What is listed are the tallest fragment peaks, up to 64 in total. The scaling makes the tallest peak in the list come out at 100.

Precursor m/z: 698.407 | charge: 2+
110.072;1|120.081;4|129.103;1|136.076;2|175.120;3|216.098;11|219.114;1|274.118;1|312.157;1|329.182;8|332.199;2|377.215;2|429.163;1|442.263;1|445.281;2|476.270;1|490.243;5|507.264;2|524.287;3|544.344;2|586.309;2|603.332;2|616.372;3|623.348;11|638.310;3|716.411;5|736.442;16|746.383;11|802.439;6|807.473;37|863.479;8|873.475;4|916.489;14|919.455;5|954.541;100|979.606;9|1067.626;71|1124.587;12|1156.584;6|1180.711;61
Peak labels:
m/z 175.120: y1
m/z 377.215: y3
m/z 524.287: y4
m/z 623.348: y5
m/z 736.442: y6
m/z 807.473: y7
m/z 954.541: y8
m/z 1067.626: y9
m/z 1180.711: y10
m/z 216.098: b2
m/z 329.182: b3
m/z 442.263: b4
m/z 312.157: b3-NH3
m/z 219.114: internal FA
m/z 332.199: internal LFA
m/z 445.281: internal LLFA
m/z 120.081: imm. F
Sequence: SQLLFALVFTTR
Reliability: 50%
Competing matches: SQILFALVFTTR 50%
Measured neutral mass: 1394.799 Da

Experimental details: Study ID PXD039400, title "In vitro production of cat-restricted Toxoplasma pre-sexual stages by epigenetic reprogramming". Species in the dataset: Homo sapiens and Toxoplasma gondii RH. Sample conditions: strain: RH AP2XII-1 mAID / AP2XI-2 mAID; material: infected human foreskin fibroblast cells; genotype: AP2XII-1 and AP2XI-2 conditional double knockdown (auxin-inducible degron); treatment: indole-3-acetic acid (AP2 depletion); time: 48 h; medium: DMEM with 10% fetal bovine serum. Proteolytic enzyme: trypsin. Instrument for these spectra: Q Exactive HF.